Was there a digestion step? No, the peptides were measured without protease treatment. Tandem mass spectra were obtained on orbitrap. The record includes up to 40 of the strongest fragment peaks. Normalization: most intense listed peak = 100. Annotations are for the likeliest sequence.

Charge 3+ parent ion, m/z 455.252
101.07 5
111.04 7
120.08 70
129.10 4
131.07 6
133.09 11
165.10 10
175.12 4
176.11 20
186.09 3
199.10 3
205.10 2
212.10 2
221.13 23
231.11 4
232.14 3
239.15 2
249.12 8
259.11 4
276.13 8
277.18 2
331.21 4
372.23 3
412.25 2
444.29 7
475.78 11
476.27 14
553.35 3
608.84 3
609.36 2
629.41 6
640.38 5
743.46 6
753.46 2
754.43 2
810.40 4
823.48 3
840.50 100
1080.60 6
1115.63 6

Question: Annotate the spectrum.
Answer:
* 101.07 = imm(Q)
* 120.08 = imm(F)
* 175.12 = y1
* 212.10 = internal PN
* 221.13 = a2
* 231.11 = b2-H2O
* 232.14 = y2
* 249.12 = b2
* 276.13 = internal FQ
* 331.21 = y3
* 372.23 = y7²⁺
* 412.25 = y8-NH3²⁺
* 444.29 = y4
* 476.27 = y9-NH3²⁺
* 608.84 = y11²⁺
* 629.41 = y6
* 743.46 = y7
* 823.48 = y8-NH3
* 840.50 = y8
* 1115.63 = y10

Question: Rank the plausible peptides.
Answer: FTFQPNGKLVGR [high]

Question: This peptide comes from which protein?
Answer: Tripartite motif-containing protein 3 (TRIM3, O75382), residues 600 to 611.